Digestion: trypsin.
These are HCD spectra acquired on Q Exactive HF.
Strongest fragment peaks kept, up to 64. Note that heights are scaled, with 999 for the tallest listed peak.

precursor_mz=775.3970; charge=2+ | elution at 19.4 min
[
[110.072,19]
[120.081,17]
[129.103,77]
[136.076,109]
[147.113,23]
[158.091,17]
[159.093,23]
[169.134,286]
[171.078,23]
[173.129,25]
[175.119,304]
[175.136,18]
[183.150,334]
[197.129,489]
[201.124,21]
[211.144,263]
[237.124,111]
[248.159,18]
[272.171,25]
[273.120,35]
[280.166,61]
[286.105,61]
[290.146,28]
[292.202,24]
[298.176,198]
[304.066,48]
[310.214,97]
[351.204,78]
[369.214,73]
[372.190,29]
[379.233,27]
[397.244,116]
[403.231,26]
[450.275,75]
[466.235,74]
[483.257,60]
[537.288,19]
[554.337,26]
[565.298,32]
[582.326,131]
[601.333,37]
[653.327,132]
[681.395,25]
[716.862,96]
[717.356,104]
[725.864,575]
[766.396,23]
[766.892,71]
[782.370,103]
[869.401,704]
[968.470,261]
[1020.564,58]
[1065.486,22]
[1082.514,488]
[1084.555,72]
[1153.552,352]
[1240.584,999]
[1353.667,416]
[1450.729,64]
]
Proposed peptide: VPLSANVSESYLDR 0.99
Modifications: none | Monoisotopic mass: 1548.7784 Da | Explained intensity: 90% | Bonds covered: 12 of 13 | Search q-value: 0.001
Identified fragments:
[
[110.072,19] ?
[120.081,17] ?
[129.103,77] ?
[136.076,109] immonium Y
[147.113,23] ?
[158.091,17] y(1)-NH3+
[159.093,23] ?
[169.134,286] a(2)+
[171.078,23] ?
[173.129,25] LS-CO internal
[175.119,304] y(1)+
[175.136,18] ?
[183.150,334] PL-CO internal
[197.129,489] b(2)+
[201.124,21] LS internal
[211.144,263] PL internal
[237.124,111] ?
[248.159,18] ?
[272.171,25] ?
[273.120,35] y(2)-NH3+
[280.166,61] PLS-H2O internal
[286.105,61] ?
[290.146,28] y(2)+
[292.202,24] b(3)-H2O+
[298.176,198] PLS internal
[304.066,48] ?
[310.214,97] b(3)+
[351.204,78] ?
[369.214,73] PLSA internal
[372.190,29] SANV internal
[379.233,27] b(4)-H2O+
[397.244,116] b(4)+
[403.231,26] y(3)+
[450.275,75] b(5)-H2O+
[466.235,74] ?
[483.257,60] PLSAN internal
[537.288,19] ?
[554.337,26] ?
[565.298,32] b(6)-NH3+
[582.326,131] b(6)+
[601.333,37] ?
[653.327,132] y(5)+
[681.395,25] b(7)+
[716.862,96] y(13)-H2O++
[717.356,104] y(13)-NH3++
[725.864,575] y(13)++
[766.396,23] precursor-H2O++
[766.892,71] precursor-NH3++
[782.370,103] y(6)+
[869.401,704] y(7)+
[968.470,261] y(8)+
[1020.564,58] ?
[1065.486,22] y(9)-NH3+
[1082.514,488] y(9)+
[1084.555,72] ?
[1153.552,352] y(10)+
[1240.584,999] y(11)+
[1353.667,416] y(12)+
[1450.729,64] y(13)+
]